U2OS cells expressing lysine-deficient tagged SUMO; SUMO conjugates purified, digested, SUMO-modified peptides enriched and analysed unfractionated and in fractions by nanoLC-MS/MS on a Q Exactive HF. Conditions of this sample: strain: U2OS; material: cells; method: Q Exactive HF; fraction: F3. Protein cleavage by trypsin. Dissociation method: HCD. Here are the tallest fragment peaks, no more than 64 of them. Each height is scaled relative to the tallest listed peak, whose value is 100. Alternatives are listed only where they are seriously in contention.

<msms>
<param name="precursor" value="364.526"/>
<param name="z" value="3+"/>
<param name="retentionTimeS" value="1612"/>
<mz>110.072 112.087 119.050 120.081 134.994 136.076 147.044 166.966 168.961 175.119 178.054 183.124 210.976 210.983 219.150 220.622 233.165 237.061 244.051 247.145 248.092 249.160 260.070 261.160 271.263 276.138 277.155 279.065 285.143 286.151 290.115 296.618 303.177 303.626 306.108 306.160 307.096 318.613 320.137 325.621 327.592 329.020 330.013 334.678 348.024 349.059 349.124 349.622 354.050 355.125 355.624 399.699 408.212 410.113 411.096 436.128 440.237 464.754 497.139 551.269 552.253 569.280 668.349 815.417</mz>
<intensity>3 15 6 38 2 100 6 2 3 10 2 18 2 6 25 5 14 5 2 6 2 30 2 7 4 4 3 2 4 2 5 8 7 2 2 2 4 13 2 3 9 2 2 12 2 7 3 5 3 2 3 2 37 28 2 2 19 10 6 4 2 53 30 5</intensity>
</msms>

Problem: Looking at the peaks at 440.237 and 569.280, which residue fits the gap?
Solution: They sit 129.043 apart, and that matches glutamate (E) (residue mass 129.043).

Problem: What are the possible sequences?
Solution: YLFVEHQR
How sure: high, 99%

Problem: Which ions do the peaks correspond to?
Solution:
y1 +R: 175.119
y2 +Q: 303.177
y3 +H: 440.237
y3²⁺: 220.622
y4 +E: 569.280
y4²⁺: 285.143
y5 +V: 668.349
y5²⁺: 334.678
y6 +F: 815.417
y6²⁺: 408.212
y7²⁺ +L: 464.754
b2 +YL: 277.155
y2-NH3: 286.151
y4-H2O: 551.269
y4-NH3: 552.253
y4-H2O²⁺: 276.138
y6-NH3²⁺: 399.699
a2: 249.160
internal FV-CO: 219.150
internal LF-CO: 233.165
internal FV: 247.145
internal LF: 261.160
imm(H): 110.072
imm(R-NH3): 112.087
imm(F): 120.081
imm(Y): 136.076

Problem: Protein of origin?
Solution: Zinc finger protein 549 (ZNF549, Q6P9A3), residues 260 to 267.

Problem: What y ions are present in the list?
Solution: y1, y2, y3, y4, y5, y6 and y7.

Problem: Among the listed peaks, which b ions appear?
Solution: b2.